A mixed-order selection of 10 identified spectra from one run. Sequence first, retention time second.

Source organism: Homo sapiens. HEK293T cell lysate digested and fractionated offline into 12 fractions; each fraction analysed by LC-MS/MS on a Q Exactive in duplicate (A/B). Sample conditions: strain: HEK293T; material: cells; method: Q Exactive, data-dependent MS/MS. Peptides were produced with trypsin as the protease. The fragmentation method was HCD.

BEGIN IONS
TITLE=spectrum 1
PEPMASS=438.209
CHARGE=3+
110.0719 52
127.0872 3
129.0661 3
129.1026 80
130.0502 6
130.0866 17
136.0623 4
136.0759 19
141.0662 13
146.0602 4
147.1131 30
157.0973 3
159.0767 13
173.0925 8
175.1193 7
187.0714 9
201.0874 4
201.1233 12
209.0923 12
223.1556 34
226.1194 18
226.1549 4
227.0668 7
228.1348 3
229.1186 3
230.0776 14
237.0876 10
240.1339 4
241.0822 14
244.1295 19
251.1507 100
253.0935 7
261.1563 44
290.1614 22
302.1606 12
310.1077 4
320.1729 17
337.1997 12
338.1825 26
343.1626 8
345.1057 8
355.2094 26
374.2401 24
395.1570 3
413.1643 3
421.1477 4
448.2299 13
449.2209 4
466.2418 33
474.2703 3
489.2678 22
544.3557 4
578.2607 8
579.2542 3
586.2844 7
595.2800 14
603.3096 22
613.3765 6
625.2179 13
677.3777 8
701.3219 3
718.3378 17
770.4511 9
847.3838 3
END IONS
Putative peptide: HLSQEDNDLNK (very strong)
Marked peaks:
ion	m/z
imm(H)	110.0719
y1-H2O	129.1026
y1-NH3	130.0866
y1	147.1131
internal-LS	201.1233
a2	223.1556
internal-LN	228.1348
internal-DL	229.1186
internal-DN	230.0776
y2-NH3	244.1295
b2	251.1507
y2	261.1563
y5^2	302.1606
b3-H2O	320.1729
b3	338.1825
internal-NDL	343.1626
internal-DND	345.1057
y3	374.2401
b4-H2O	448.2299
b4	466.2418
y4	489.2678
b5-NH3	578.2607
y5-NH3	586.2844
b5	595.2800
y5	603.3096
y6	718.3378
y7	847.3838
Elution time: 33.8 minutes

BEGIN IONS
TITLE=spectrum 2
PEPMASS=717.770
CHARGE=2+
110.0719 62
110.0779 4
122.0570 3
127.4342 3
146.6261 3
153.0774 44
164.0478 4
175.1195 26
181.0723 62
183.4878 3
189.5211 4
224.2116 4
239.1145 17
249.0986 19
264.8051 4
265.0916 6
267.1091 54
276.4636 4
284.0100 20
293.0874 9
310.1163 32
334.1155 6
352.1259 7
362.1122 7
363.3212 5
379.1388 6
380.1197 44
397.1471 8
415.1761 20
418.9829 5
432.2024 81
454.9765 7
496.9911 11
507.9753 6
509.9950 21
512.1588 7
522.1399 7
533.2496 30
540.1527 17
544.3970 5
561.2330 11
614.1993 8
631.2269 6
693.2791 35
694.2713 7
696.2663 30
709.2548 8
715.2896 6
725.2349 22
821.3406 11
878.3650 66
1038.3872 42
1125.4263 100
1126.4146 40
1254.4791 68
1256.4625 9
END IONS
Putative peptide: [Carbamyl]-HESC[Carbamidomethyl]GQC[Carbamidomethyl]TPC[Carbamidomethyl]R (very strong)
Marked peaks:
ion	m/z
imm(H)	110.0719
a1	153.0774
y1	175.1195
b1	181.0723
b2	310.1163
b3-H2O	379.1388
b3	397.1471
y3-NH3	415.1761
y3	432.2024
y4	533.2496
b5	614.1993
y5	693.2791
precursor-NH3^2	709.2548
b6-NH3	725.2349
y6	821.3406
y7	878.3650
y8	1038.3872
y9	1125.4263
y10	1254.4791
Elution time: 29.8 minutes

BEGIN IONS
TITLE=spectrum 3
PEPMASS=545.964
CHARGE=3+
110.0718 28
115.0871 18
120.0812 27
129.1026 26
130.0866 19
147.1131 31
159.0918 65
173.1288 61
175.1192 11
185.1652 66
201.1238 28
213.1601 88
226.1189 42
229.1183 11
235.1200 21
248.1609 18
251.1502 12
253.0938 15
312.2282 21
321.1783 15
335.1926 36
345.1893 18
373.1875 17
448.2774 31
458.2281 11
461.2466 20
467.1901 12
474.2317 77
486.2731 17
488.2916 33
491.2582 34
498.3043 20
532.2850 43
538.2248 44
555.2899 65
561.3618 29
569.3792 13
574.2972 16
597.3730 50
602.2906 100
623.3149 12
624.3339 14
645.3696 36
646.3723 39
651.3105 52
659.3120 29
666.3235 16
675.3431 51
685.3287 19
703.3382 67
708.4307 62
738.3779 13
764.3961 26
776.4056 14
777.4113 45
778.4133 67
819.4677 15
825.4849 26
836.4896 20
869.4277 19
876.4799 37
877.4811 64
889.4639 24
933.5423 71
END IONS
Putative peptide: RTSEQTPQFLLSTK (very strong)
Marked peaks:
ion	m/z
imm(F)	120.0812
y1-H2O	129.1026
y1-NH3	130.0866
y1	147.1131
y2	248.1609
y3	335.1926
b3	345.1893
internal-PQF	373.1875
y4	448.2774
b4	474.2317
internal-PQFL	486.2731
y5	561.3618
a5	574.2972
b5	602.2906
a6	675.3431
b6-H2O	685.3287
b6	703.3382
y6	708.4307
y7-NH3	819.4677
y7	836.4896
y8	933.5423
Elution time: 118.4 minutes

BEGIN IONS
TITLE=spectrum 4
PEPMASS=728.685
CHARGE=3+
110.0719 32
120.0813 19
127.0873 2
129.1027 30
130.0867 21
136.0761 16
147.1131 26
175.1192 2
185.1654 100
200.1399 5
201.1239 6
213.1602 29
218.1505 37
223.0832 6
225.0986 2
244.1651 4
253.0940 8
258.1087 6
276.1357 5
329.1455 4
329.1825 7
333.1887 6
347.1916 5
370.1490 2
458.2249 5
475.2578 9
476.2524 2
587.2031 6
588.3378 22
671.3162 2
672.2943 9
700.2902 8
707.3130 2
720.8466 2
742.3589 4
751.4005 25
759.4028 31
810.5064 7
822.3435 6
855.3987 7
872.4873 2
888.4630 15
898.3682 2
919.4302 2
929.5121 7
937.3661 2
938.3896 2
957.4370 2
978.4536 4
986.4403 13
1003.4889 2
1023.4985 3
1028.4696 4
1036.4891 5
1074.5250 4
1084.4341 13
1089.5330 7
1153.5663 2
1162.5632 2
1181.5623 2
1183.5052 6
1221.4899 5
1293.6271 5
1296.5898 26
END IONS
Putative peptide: LVFDDRNYSADHYLQEAK (very strong)
Marked peaks:
ion	m/z
imm(H)	110.0719
imm(F)	120.0813
y1-H2O	129.1027
y1-NH3	130.0867
imm(Y)	136.0761
y1	147.1131
a2	185.1654
y2-H2O	200.1399
y2-NH3	201.1239
b2	213.1602
y2	218.1505
internal-DH-CO	225.0986
internal-DH	253.0940
internal-QE	258.1087
internal-QEA	329.1455
y3-H2O	329.1825
y3	347.1916
y4-NH3	458.2249
b4	475.2578
y5	588.3378
y6	751.4005
b14^2	855.3987
y7	888.4630
b15^2	919.4302
y16^2	986.4403
y8	1003.4889
b8	1023.4985
y9	1074.5250
a10	1153.5663
b10	1181.5623
b11	1296.5898
Elution time: 138.3 minutes

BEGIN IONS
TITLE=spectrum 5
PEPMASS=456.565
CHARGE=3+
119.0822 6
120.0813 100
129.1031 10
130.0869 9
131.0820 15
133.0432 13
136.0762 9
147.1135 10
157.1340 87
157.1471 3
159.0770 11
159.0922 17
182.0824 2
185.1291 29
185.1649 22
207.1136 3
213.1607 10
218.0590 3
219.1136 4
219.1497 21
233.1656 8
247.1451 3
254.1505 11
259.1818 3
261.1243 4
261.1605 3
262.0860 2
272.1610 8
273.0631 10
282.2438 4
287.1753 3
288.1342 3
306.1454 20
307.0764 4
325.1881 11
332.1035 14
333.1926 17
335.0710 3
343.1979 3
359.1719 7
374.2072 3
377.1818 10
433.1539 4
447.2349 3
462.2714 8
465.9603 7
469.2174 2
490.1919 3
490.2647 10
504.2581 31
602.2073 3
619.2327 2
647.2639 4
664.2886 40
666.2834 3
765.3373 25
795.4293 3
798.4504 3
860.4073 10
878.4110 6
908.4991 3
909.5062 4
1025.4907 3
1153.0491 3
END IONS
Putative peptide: ALSAFLTC[Carbamidomethyl]GNWK (very strong)
Marked peaks:
ion	m/z
imm(F)	120.0813
y1-H2O	129.1031
y1-NH3	130.0869
internal-SA-CO	131.0820
imm(C(cam))	133.0432
y1	147.1135
a2	157.1340
internal-SA	159.0770
imm(W)	159.0922
b2	185.1291
internal-C[Carbamidomethyl]G	218.0590
internal-AF	219.1136
internal-FL-CO	233.1656
b3-H2O	254.1505
internal-FL	261.1605
internal-TC[Carbamidomethyl]	262.0860
b3	272.1610
internal-SAF-H2O	288.1342
internal-SAF	306.1454
b4-H2O	325.1881
internal-C[Carbamidomethyl]GN	332.1035
y2	333.1926
b4	343.1979
internal-TC[Carbamidomethyl]GN	433.1539
y3	447.2349
a5	462.2714
b5	490.2647
y4	504.2581
y5-NH3	647.2639
y5	664.2886
y6	765.3373
y7-H2O	860.4073
y8	1025.4907
Elution time: 187.7 minutes

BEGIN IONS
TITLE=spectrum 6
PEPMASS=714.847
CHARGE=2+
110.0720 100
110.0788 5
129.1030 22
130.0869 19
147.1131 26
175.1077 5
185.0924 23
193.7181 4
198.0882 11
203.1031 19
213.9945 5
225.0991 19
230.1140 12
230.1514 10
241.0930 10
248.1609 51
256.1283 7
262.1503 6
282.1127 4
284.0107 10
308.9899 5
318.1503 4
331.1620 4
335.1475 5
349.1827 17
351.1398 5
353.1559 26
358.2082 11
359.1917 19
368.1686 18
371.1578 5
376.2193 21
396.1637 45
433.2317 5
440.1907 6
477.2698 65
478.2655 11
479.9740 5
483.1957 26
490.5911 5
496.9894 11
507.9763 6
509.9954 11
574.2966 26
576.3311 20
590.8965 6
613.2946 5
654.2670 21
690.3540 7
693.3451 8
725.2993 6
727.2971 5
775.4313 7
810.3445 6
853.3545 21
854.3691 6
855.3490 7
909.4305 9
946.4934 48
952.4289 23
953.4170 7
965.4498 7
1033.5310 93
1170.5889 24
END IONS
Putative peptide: [Carbamyl]-SQHSGNAQVTQTK (very strong)
Marked peaks:
ion	m/z
imm(H)	110.0720
y1-H2O	129.1030
y1-NH3	130.0869
y1	147.1131
internal-HS	225.0991
internal-TQ	230.1140
y2-H2O	230.1514
b2-H2O	241.0930
y2	248.1609
internal-TQT	331.1620
internal-QHS-H2O	335.1475
internal-QHS	353.1559
y3-H2O	358.2082
y3-NH3	359.1917
a3	368.1686
y3	376.2193
b3	396.1637
y4	477.2698
b4	483.1957
y5	576.3311
b6	654.2670
b7	725.2993
y7	775.4313
b8	853.3545
y9	946.4934
b9	952.4289
y10	1033.5310
y11	1170.5889
Elution time: 29.0 minutes

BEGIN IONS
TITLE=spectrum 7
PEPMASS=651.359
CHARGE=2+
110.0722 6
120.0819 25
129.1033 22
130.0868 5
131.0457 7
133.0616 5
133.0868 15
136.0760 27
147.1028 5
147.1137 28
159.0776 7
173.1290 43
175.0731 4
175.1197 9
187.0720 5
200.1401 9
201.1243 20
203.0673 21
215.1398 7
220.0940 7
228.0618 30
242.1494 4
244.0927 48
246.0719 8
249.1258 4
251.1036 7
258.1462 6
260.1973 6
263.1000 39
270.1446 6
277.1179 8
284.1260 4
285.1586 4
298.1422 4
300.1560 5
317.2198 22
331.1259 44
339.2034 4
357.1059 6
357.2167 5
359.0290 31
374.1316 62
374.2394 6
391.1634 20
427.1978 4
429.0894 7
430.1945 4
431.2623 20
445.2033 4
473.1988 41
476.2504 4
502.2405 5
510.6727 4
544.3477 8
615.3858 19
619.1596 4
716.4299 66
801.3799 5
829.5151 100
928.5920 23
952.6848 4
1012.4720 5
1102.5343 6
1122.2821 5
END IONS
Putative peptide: [Carbamyl]-SDQVITAINGIK (very strong)
Marked peaks:
ion	m/z
y1-H2O	129.1033
y1-NH3	130.0868
b1	131.0457
y1	147.1137
internal-IT	215.1398
b2-H2O	228.0618
internal-DQ	244.0927
b2	246.0719
y2	260.1973
internal-ING	285.1586
y3	317.2198
b3-NH3	357.1059
b3	374.1316
y4	431.2623
a4	445.2033
b4	473.1988
y5	544.3477
y6	615.3858
y7	716.4299
y8	829.5151
y9	928.5920
Elution time: 174.4 minutes

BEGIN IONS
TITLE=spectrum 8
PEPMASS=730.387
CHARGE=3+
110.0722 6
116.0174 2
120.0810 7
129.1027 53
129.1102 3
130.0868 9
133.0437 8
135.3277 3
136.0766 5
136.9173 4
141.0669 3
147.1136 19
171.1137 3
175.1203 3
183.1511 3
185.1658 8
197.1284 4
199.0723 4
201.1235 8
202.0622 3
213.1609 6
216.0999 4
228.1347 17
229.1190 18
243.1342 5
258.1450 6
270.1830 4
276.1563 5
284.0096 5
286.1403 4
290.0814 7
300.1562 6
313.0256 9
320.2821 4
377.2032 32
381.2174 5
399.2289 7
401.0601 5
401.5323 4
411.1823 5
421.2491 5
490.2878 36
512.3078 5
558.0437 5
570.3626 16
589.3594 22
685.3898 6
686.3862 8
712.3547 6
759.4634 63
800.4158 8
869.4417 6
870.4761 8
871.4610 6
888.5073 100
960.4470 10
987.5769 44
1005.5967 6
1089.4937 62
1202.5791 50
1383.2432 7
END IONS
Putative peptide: KLGGTIDDC[Carbamidomethyl]ELVEGLVLTQ[Deamidated]K (very strong)
Marked peaks:
ion	m/z
y1-H2O	129.1027
y1-NH3	130.0868
imm(C(cam))	133.0437
y1	147.1136
internal-LG	171.1137
internal-LV-CO	185.1658
internal-ID-CO	201.1235
internal-LV	213.1609
internal-GGT	216.0999
internal-LGG	228.1347
internal-ID	229.1190
internal-EL	243.1342
y2-H2O	258.1450
internal-GLV	270.1830
y2	276.1563
internal-VEG	286.1403
internal-C[Carbamidomethyl]E	290.0814
internal-EGL	300.1562
y3	377.2032
y4	490.2878
b6	570.3626
y5	589.3594
b7	685.3898
y7	759.4634
b8	800.4158
y8	888.5073
b9	960.4470
y9	987.5769
b10	1089.4937
b11	1202.5791
Elution time: 203.1 minutes

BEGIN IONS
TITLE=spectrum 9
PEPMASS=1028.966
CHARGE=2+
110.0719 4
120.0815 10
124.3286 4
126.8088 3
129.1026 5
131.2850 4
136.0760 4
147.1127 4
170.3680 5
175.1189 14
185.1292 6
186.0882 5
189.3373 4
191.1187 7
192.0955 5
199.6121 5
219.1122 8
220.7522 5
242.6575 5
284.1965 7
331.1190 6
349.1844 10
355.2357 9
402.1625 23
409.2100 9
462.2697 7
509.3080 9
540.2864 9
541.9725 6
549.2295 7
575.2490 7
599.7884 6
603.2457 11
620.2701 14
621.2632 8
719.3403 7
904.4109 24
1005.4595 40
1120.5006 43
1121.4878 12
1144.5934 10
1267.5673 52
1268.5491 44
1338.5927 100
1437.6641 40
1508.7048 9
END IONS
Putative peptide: AFTDNAVAFDTGFC[Carbamidomethyl]HVER (very strong)
Marked peaks:
ion	m/z
imm(H)	110.0719
imm(F)	120.0815
y1	175.1189
internal-NA	186.0882
a2	191.1187
b2	219.1122
internal-TDNA	402.1625
y4	540.2864
b5	549.2295
b6-NH3	603.2457
b6	620.2701
b7	719.3403
y7	904.4109
y8	1005.4595
y9	1120.5006
y10	1267.5673
y11	1338.5927
y12	1437.6641
y13	1508.7048
Elution time: 163.4 minutes

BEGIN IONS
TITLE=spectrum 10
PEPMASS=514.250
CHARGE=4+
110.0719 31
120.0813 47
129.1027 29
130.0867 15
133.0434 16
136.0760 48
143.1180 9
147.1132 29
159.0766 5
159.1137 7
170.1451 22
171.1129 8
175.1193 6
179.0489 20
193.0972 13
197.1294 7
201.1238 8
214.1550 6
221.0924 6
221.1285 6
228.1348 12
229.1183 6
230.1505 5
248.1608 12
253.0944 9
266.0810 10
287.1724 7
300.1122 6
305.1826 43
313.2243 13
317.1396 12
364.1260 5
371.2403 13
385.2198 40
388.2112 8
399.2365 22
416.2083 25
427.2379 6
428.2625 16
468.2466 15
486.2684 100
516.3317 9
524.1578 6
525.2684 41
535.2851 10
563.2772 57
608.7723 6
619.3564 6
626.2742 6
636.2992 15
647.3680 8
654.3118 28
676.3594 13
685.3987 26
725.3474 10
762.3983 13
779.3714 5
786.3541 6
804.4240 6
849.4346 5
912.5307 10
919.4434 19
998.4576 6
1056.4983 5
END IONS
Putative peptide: C[Carbamidomethyl]RVFLQDHC[Carbamidomethyl]LAEGYGTK (strong)
Marked peaks:
ion	m/z
imm(H)	110.0719
imm(F)	120.0813
y1-H2O	129.1027
y1-NH3	130.0867
a1	133.0434
imm(Y)	136.0760
y1	147.1132
internal-GT	159.0766
internal-GY-CO	193.0972
internal-GY	221.0924
y2-H2O	230.1505
y2	248.1608
internal-DH	253.0944
y3-H2O	287.1724
b2-NH3	300.1122
y3	305.1826
b2	317.1396
a3	388.2112
b3	416.2083
y4	468.2466
internal-RVFL	516.3317
y5	525.2684
a4	535.2851
b4	563.2772
b9^2	608.7723
y6-H2O	636.2992
y6	654.3118
b5	676.3594
y7	725.3474
b6	804.4240
b7	919.4434
y9	998.4576
b8	1056.4983
Elution time: 106.8 minutes